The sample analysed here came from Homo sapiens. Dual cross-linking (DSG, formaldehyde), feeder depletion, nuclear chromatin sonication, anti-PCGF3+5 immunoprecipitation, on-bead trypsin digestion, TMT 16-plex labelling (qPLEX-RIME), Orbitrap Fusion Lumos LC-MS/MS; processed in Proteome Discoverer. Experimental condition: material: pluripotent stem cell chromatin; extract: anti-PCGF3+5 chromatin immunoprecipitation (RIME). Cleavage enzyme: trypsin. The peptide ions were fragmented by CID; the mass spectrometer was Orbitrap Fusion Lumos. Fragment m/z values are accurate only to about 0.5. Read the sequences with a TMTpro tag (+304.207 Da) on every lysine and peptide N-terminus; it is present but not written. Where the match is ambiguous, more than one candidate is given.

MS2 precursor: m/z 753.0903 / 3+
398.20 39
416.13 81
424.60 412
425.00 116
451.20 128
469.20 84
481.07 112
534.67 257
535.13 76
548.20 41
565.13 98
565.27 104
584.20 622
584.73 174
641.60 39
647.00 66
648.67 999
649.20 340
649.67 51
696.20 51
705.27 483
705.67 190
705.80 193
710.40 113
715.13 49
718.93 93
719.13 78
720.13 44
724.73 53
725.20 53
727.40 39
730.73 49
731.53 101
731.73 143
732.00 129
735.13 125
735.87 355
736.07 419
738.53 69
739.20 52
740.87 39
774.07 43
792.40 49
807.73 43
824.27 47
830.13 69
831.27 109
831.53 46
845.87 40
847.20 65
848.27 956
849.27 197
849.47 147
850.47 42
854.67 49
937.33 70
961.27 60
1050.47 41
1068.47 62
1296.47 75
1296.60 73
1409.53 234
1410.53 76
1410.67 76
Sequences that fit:
  NYLELMVELPWNK, probability 0.99
Calculated mass: 2256.2474 Da | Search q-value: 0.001 | Source protein: Lon protease homolog 2, peroxisomal (LONP2, Q86WA8) | Residues: 312-324 | Residues the ladder does not order: N1-E4, P10-W11
Fragment ions:
y4++: 424.60
y1: 451.20
b5++: 469.20
y5++: 481.07
b6++: 534.67
y2-NH3: 548.20
y2: 565.27
b7++: 584.20
b8++: 648.67
b9-H2O++: 696.20
b9++: 705.27
b4: 824.27
y4-NH3: 831.27
y4: 848.27
y4 iso1: 849.27
b5: 937.33
y5: 961.27
b6-H2O: 1050.47
b6: 1068.47
b8: 1296.47
b9: 1409.53
b9 iso1: 1410.53